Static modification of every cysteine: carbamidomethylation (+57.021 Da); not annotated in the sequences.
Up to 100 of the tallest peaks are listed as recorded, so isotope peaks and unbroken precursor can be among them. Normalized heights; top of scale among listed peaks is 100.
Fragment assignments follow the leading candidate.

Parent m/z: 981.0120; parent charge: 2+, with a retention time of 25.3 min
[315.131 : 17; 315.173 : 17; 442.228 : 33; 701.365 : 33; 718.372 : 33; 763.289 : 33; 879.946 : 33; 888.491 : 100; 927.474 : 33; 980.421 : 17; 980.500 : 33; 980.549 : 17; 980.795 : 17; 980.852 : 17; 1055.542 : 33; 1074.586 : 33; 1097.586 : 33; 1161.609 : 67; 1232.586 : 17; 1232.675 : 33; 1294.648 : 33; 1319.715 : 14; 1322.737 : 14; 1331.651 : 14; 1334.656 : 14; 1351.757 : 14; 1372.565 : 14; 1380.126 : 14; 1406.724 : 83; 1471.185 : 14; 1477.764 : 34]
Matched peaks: 888.491 = y10, 1406.724 = y16, 1161.609 = y13, 1477.764 = y17, 701.365 = y8-NH3, 718.372 = y8, 879.946 = y20-H2O^2, 1055.542 = b12-H2O, 1074.586 = y12, 1232.675 = y14, 315.131 = internal ADAG, 1319.715 = y15
Candidate: AIGEIASSASSVIGSADAGAVK [high, 90%]
Modifications: none; Formula: C82H141N23O32; Error: -0.9 ppm; Intensity explained: 56%; Backbone bonds with an ion: 8 of 21; Precursor neutral mass: 1960.009 Da; Order not shown by the fragments: A1-I5, S11-V12, I13-G14, S15-K22

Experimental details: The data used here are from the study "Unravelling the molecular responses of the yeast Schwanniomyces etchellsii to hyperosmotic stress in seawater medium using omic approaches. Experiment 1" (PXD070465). Sample conditions: organism: Schwanniomyces etchellsii; strain: CECT 11406; material: yeast cells. Digestion protease: trypsin. Spectra from TripleTOF 6600+.